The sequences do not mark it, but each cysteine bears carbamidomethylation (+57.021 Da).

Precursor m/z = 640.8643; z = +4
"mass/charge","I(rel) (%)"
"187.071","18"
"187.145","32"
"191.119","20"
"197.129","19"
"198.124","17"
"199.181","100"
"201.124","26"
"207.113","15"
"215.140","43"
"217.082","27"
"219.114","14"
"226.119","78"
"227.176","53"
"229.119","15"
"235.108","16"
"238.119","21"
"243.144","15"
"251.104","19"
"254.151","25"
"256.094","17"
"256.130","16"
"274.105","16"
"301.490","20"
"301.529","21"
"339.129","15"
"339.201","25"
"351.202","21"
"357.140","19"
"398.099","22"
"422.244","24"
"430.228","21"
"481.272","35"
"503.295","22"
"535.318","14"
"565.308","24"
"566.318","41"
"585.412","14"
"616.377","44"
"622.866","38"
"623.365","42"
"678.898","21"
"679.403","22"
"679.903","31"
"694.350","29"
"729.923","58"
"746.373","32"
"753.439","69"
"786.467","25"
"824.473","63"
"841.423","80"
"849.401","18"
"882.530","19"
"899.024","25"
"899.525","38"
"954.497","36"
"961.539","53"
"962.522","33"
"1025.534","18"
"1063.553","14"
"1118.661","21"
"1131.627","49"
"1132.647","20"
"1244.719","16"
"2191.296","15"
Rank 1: LLTDGTYPQLTLLGIHAHLASGLR, very high, 99%
Precursor mass error: +4.2 ppm | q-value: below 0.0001 | Neutral mass: 2559.428 Da | Order taken from the database: T3-Y7, P8-Q9, G14-I15, A20-R24
Peaks accounted for:
187.145,LT-CO internal
197.129,LT-H2O internal
198.124,PQ-CO internal
199.181,a2
215.140,LT internal
217.082,TD internal
226.119,PQ internal
227.176,b2
243.144,y5-H2O++
256.094,TDG-H2O internal
274.105,TDG internal
339.201,PQL internal
481.272,y9++
503.295,y5
566.318,y11++
616.377,y6
622.866,y12++
623.365,y12++ iso1
679.403,y13++
679.903,y13++ iso1
729.923,y14++
746.373,b7-H2O
753.439,y7
786.467,y15++
824.473,y8
899.024,y17++
899.525,y17++ iso1
961.539,y9
1131.627,y11
1244.719,y12

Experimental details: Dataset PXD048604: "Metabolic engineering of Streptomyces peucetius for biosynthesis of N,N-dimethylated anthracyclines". organism=Streptomyces peucetius subsp. caesius. Digestion protease: trypsin. Acquisition details: instrument Q Exactive HF, fragmentation HCD.